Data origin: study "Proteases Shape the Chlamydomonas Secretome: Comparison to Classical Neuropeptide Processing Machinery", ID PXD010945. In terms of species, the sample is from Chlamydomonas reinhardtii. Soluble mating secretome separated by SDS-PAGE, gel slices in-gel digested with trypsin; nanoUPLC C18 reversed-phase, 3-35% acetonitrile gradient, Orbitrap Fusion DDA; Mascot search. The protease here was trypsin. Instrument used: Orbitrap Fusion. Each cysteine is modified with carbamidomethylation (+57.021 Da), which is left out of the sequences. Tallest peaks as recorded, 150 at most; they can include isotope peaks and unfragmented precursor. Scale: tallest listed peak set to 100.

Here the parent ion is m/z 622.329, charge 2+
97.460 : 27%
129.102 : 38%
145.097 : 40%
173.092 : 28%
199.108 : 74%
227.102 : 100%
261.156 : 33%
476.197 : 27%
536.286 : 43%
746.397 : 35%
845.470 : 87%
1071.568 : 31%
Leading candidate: ATPEVSEVAVNK (prob. 90%)
Mods: none
Formula: C53H90N14O20
Species: Chlamydomonas reinhardtii
Precursor neutral mass: 1242.643 Da
Residues the ladder does not order: A1-T2, P3-E4, S6-V10, N11-K12
Matched peaks:
y1-H2O	129.102
a2	145.097
b2	173.092
int(TP)	199.108
int(PE)	227.102
y2	261.156
y10 2+	536.286
y7	746.397
y8	845.470
y10	1071.568